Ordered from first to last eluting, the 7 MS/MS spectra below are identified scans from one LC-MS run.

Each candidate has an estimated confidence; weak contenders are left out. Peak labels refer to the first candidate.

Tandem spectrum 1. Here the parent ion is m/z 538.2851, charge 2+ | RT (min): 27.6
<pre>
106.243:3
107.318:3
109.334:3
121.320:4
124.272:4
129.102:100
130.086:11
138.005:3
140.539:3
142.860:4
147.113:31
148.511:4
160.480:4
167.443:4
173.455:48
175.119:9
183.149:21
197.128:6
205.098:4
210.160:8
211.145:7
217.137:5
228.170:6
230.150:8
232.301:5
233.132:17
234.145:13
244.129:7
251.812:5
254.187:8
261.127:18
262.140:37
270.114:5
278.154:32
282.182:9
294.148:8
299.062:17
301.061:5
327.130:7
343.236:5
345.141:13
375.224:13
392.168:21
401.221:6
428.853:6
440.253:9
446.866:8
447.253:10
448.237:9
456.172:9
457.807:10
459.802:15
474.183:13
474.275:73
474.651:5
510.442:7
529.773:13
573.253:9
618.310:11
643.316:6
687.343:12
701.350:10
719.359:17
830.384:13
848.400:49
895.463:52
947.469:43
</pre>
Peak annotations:
- y1-H2O, 129.102
- y7, 848.400
- y8, 947.469
- y2, 262.140
- y1, 147.113
- y6, 719.359
- prec-NH3^2+, 529.773
- internal ETN, 345.141
- internal ETNE, 474.183
- y3, 375.224
- y7-H2O, 830.384
- y5, 618.310
- y1-NH3, 130.086
- b6, 701.350
- b4-H2O, 440.253
- b2-H2O, 210.160
- internal ETN-H2O, 327.130
- b2-NH3, 211.145
- y2-H2O, 244.129
- b2, 228.170
Peptide: KVETNEIDK (prob. 0.99)
Elemental formula: C45H78N12O18 | Share of listed intensity explained: 43% | Bonds covered: 7 of 8

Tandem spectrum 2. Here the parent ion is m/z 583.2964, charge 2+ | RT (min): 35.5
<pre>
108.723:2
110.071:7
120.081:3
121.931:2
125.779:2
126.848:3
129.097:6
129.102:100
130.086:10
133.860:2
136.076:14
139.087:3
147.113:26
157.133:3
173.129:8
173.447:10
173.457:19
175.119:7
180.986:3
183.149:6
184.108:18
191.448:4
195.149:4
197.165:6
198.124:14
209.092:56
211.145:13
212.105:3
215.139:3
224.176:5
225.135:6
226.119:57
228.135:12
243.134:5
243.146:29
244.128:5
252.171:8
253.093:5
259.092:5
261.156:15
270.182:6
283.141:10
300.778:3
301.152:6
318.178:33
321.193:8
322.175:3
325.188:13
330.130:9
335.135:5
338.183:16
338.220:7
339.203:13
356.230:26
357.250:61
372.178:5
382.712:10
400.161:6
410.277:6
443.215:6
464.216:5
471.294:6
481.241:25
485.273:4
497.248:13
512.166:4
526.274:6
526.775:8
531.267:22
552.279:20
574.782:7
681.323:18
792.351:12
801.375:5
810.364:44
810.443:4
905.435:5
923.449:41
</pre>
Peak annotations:
- y1-H2O, 129.102
- b2-NH3, 226.119
- y7, 810.364
- y8, 923.449
- y3, 318.178
- b2, 243.146
- b3, 356.230
- y1, 147.113
- y4, 481.241
- y5, 552.279
- y6, 681.323
- y2, 261.156
- imm Y, 136.076
- b3-NH3, 339.203
- y7-H2O, 792.351
- y1-NH3, 130.086
- internal EEA, 330.130
- y9^2+ M+1, 526.775
- b3-H2O, 338.220
- prec-NH3^2+, 574.782
- y9^2+, 526.274
- y3-NH3, 301.152
- internal IEEA, 443.215
- b2-H2O, 225.135
- internal IEE, 372.178
- y2-NH3, 244.128
- internal IE, 243.134
- b8, 905.435
- y4-NH3, 464.216
- internal EE, 259.092
- internal YGN, 335.135
- b4, 485.273
- internal IE-CO, 215.139
Peptide: NKIEEAYGNK (prob. 0.99)
Elemental formula: C50H80N14O18 | Share of listed intensity explained: 57% | Bonds covered: 9 of 9

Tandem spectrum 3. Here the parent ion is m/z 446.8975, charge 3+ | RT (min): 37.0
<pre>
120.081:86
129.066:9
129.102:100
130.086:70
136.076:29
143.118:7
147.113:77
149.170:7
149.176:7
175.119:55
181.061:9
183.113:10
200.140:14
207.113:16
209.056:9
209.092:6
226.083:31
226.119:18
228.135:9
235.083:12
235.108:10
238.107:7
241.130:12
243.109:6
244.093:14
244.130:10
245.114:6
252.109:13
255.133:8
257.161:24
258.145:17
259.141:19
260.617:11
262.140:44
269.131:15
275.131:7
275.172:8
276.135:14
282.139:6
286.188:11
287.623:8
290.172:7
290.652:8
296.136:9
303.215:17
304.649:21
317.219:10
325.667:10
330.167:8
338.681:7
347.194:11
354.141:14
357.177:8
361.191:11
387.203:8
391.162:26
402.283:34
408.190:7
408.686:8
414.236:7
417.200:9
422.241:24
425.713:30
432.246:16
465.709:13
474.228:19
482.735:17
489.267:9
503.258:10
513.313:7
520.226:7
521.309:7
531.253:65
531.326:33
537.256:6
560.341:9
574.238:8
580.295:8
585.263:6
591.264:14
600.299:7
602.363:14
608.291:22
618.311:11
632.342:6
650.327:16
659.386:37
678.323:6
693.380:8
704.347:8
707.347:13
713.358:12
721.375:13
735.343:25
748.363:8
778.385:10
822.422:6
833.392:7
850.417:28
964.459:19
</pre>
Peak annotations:
- y1-H2O, 129.102
- y1, 147.113
- y1-NH3, 130.086
- y2, 262.140
- b7^2+, 425.713
- b7, 850.417
- b5, 608.291
- b5^2+, 304.649
- b8, 964.459
- b8^2+, 482.735
- b4^2+, 269.131
- b5-NH3, 591.264
- b6, 721.375
- b2, 252.109
- b2-NH3, 235.083
- b4-NH3^2+, 260.617
- y5, 618.311
- b6^2+, 361.191
- y2-H2O, 244.130
- b5-NH3^2+, 296.136
- y4, 489.267
- b7-NH3^2+, 417.200
- a6, 693.380
- a5, 580.295
- internal LEN, 357.177
- b6-NH3, 704.347
- y5-H2O, 600.299
- b4-NH3, 520.226
- b7-NH3, 833.392
- b4, 537.256
- y2-NH3, 245.114
- a7, 822.422
Peptide: NHREALENIDK (prob. 0.99)
Elemental formula: C55H91N19O20 | Share of listed intensity explained: 38% | Bonds covered: 8 of 10
Probable second peptide in the scan: TRSEGFGAEVKR [z=3] - y1 175.119, y2 303.215, y3 402.283, b4 474.228, b5 531.253, y4 531.326, y5 602.363, y6 659.386, b6 678.323, b7 735.343

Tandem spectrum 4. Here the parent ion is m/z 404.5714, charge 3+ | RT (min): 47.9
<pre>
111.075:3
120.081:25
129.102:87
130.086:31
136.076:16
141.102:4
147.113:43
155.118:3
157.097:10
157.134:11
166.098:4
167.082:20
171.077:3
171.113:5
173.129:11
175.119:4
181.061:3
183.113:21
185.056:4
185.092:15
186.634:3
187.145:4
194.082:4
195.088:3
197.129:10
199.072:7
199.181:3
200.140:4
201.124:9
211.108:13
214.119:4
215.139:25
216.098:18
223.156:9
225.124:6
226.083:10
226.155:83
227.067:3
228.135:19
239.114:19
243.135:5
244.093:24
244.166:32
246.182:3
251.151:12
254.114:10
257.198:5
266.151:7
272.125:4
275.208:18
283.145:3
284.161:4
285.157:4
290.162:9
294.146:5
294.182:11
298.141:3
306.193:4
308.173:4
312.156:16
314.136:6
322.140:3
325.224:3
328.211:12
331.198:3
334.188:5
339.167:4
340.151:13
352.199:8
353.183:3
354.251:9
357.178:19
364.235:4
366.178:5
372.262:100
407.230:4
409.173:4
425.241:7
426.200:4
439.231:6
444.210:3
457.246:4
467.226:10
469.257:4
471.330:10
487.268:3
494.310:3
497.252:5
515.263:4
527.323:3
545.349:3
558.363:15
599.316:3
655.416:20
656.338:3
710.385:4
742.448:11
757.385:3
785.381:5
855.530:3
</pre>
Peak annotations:
- y3, 372.262
- y1-H2O, 129.102
- y1, 147.113
- y1-NH3, 130.086
- y6, 655.416
- b3, 357.178
- b2, 228.135
- y2, 275.208
- y5, 558.363
- b3-NH3, 340.151
- b2-NH3, 211.108
- y6^2+, 328.211
- y7, 742.448
- y4, 471.330
- internal SPS-H2O, 254.114
- y3-H2O, 354.251
- internal PSV-H2O, 266.151
- y2-H2O, 257.198
- a2, 200.140
- internal SPS, 272.125
- b3-H2O, 339.167
- internal PSV, 284.161
- y8, 855.530
- internal NELS, 444.210
- y3^2+, 186.634
- internal VPK, 325.224
Peptide: LNELSPSVPKK (prob. 0.99)
Elemental formula: C54H94N14O17 | Share of listed intensity explained: 42% | Bonds covered: 9 of 10

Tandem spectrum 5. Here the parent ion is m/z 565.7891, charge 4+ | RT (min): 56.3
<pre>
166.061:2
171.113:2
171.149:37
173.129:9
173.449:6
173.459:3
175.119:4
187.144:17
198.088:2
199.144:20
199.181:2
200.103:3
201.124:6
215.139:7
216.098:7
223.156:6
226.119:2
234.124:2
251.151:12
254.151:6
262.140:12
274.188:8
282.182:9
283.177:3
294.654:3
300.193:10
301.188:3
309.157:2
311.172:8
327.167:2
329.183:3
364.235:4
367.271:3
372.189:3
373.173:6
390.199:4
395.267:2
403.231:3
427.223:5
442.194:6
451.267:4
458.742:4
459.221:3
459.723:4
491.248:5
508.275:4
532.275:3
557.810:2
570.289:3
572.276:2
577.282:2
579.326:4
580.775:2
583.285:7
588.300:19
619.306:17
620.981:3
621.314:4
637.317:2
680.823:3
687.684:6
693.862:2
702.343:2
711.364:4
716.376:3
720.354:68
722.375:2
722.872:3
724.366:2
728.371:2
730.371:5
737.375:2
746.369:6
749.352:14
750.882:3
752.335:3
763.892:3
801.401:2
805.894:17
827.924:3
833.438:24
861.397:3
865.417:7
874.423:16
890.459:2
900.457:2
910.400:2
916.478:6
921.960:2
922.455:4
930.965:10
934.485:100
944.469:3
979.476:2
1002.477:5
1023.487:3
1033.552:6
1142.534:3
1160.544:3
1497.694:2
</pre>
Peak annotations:
- y5, 588.300
- y14^2+, 805.894
- y15^2+, 874.423
- y13^2+, 749.352
- y2, 262.140
- y16^2+, 930.965
- y15^3+, 583.285
- internal GAS, 216.098
- y15-H2O^2+, 865.417
- y3-NH3, 373.173
- y7, 746.369
- internal PTQD, 442.194
- y18^3+, 687.684
- y20^3+, 730.371
- y4, 491.248
- y16^3+ M+1, 621.314
- internal IIH, 364.235
- y19^3+, 711.364
- y3, 390.199
- y16-NH3^2+, 922.455
- internal SIIH, 451.267
- y16^3+, 620.981
- y12^2+, 680.823
- b16-H2O^2+, 827.924
- y8, 861.397
- b3, 200.103
- internal GASI, 329.183
- y3-H2O, 372.189
- y5^2+, 294.654
- y5-H2O, 570.289
- internal GAS-H2O, 198.088
- internal PTQ, 327.167
- internal PTQ-H2O, 309.157
- y16-H2O^2+, 921.960
- y13, 1497.694
Peptide: AGASIIHLHVREDDGTPTQDK (prob. 0.99)
Elemental formula: C95H154N30O34 | Share of listed intensity explained: 29% | Bonds covered: 14 of 20

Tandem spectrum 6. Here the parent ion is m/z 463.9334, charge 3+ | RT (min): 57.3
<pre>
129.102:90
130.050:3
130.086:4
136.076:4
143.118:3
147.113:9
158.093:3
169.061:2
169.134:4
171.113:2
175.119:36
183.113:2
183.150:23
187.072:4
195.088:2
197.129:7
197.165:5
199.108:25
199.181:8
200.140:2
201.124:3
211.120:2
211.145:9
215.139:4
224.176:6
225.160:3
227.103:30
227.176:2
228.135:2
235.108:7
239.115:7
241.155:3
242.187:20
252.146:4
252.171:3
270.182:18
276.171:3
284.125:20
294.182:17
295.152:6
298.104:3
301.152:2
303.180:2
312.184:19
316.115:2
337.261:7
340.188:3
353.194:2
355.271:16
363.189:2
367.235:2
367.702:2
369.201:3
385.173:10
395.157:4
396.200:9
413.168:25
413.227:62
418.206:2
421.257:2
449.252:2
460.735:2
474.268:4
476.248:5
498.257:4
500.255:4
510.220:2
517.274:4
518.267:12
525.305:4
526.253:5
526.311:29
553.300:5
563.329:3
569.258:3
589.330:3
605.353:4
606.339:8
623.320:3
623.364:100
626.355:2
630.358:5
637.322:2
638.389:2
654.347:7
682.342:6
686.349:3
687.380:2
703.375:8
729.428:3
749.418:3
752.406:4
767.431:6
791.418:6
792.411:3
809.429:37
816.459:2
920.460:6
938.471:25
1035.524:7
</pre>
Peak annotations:
- y5, 623.364
- y3, 413.227
- y7, 809.429
- y1, 175.119
- internal PE, 227.103
- y4, 526.311
- y8, 938.471
- internal PE-CO, 199.108
- internal PEGE, 413.168
- internal LP-CO, 183.150
- internal PEG, 284.125
- b2, 242.187
- b3, 355.271
- y9^2+, 518.267
- internal LP, 211.145
- y3-NH3, 396.200
- y5-NH3, 606.339
- internal TH, 239.115
- b3-H2O, 337.261
- y9, 1035.524
- internal IT-H2O, 197.129
- y2-NH3, 295.152
- y8-H2O, 920.460
- b2-H2O, 224.176
- b7, 767.431
- y7-H2O, 791.418
- internal EG, 187.072
- y6, 752.406
- b3-H2O^2+, 169.134
- internal IT, 215.139
- y5-H2O, 605.353
- y1-NH3, 158.093
- b2-NH3, 225.160
- internal EGE-H2O, 298.104
- internal LPE, 340.188
- b7-H2O, 749.418
- internal PITH, 449.252
- internal PEGEP, 510.220
- y5-H2O^2+, 303.180
- internal TH-CO, 211.120
- b6, 638.389
- y6-H2O^2+, 367.702
- internal EGE, 316.115
- internal EG-H2O, 169.061
- y8-H2O^2+, 460.735
Peptide: LKLPEGEPITHR (prob. 0.98)
Elemental formula: C62H104N18O18 | Share of listed intensity explained: 64% | Bonds covered: 9 of 11

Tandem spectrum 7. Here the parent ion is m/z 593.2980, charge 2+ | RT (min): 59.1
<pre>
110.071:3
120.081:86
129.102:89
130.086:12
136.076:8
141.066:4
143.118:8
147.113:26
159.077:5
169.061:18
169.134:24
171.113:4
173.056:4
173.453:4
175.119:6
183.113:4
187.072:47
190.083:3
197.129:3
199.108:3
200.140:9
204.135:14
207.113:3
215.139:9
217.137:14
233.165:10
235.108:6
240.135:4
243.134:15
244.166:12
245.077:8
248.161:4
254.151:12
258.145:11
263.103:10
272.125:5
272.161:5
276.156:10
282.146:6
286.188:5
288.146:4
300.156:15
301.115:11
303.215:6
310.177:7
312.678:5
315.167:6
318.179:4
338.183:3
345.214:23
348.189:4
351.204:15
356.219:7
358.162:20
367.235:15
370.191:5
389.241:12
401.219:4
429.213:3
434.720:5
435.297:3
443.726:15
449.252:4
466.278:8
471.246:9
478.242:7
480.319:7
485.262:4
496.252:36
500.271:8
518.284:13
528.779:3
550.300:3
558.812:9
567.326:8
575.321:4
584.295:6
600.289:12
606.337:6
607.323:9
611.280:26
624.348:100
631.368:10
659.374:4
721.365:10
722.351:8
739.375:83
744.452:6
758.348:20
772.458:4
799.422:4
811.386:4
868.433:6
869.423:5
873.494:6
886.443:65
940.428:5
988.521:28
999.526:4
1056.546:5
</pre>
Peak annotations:
- y5, 624.348
- y1-H2O, 129.102
- imm F, 120.081
- y6, 739.375
- y7, 886.443
- b2, 187.072
- y1, 147.113
- b2-H2O, 169.061
- y7^2+, 443.726
- b3, 300.156
- y1-NH3, 130.086
- y6-H2O, 721.365
- internal FD, 263.103
- y5-NH3, 607.323
- y3, 466.278
- y8^2+, 500.271
- internal GL-CO, 143.118
- y4, 567.326
- imm Y, 136.076
- y6-NH3, 722.351
- internal GTYR, 478.242
- b3-H2O, 282.146
- internal FD-CO, 235.108
- y7-H2O, 868.433
- prec-H2O^2+, 584.295
- y2, 303.215
- y5-H2O, 606.337
- a2, 159.077
- y5^2+, 312.678
- y7-H2O^2+, 434.720
- y7-NH3, 869.423
- y6^2+, 370.191
- y9, 1056.546
- y2-NH3, 286.188
- a3, 272.161
- y8, 999.526
- internal GL, 171.113
- y3-NH3, 449.252
- internal DG, 173.056
- b4-H2O, 429.213
- y4-NH3, 550.300
- y9^2+, 528.779
Peptide: EGLFDGTYRK (prob. 0.99)
Elemental formula: C53H80N14O17 | Share of listed intensity explained: 58% | Bonds covered: 9 of 9

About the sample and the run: This one is from Fusobacterium nucleatum subsp. nucleatum ATCC 23726. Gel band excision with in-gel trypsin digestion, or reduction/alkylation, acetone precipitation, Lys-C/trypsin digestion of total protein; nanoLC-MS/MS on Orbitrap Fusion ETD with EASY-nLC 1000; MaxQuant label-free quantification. Sample details: strain: ATCC 23726; material: cells; genome: NZ_CP028109.1. Digestion of the proteins employed trypsin. Instrument: Orbitrap Fusion (fragmentation by HCD).